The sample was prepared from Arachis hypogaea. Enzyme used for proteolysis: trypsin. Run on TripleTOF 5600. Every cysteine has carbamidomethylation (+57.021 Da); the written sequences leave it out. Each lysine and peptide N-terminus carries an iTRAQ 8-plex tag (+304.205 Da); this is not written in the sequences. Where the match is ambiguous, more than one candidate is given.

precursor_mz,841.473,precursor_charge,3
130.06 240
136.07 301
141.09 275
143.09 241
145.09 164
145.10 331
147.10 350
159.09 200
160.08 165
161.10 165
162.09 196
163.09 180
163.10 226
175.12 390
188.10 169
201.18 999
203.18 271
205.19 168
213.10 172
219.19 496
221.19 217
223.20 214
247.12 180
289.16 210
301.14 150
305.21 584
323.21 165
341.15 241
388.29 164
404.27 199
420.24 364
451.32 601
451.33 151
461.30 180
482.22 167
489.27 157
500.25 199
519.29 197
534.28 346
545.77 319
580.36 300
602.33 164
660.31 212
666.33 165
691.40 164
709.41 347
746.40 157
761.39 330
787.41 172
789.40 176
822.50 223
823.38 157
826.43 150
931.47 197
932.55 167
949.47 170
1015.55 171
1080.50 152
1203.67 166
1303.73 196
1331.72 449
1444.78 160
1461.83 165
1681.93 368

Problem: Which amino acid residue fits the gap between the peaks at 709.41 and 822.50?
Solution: The residue matching the gap of 113.09 is leucine or isoleucine (L/I), residue mass 113.08.

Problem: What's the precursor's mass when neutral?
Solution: Computed: 2521.397 Da. Method: (m/z − 1.00728) × 3.

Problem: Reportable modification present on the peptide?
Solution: Nope.

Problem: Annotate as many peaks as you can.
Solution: 451.32 is y1, 580.36 is y2, 709.41 is y3, 822.50 is y4, 545.77 is b7^2, 602.33 is b8^2, 666.33 is b9^2, 1444.78 is b10, 691.40 is y3-18, 932.55 is y5-18

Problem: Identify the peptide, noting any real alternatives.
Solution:
* VDRDADNLQLQQLEEK (fairly confident)

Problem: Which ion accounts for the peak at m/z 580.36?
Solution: Identity of m/z 580.36: y2 - the last 2 residues (EK), charge 1+.

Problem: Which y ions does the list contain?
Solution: y1, y2, y3 and y4.